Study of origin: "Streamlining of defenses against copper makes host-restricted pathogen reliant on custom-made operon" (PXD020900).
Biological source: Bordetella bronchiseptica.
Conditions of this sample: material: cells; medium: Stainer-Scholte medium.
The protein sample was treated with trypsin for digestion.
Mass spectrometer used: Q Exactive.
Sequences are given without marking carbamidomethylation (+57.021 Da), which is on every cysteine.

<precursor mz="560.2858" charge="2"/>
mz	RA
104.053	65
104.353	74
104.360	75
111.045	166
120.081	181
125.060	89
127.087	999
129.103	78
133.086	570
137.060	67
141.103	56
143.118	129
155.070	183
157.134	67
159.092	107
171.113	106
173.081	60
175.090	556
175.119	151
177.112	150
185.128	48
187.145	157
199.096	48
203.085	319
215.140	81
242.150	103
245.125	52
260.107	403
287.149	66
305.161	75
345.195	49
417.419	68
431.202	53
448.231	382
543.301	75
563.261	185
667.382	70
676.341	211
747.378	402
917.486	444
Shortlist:
#1 AMGLAIDWSR, confident
Mods: none
Calculated monoisotopic mass: 1118.5543 Da
Observed mass: 1118.557 Da
Peak labels:
* 104.053 = imm M
* 143.118 = int. GL-CO
* 157.134 = int. LA-CO
* 159.092 = imm W
* 171.113 = int. GL
* 175.090 = a2
* 175.119 = y1
* 185.128 = int. LA
* 203.085 = b2
* 242.150 = int. GLA
* 245.125 = y2-NH3
* 260.107 = b3
* 431.202 = y3-NH3
* 448.231 = y3
* 563.261 = y4
* 676.341 = y5
* 747.378 = y6
* 917.486 = y8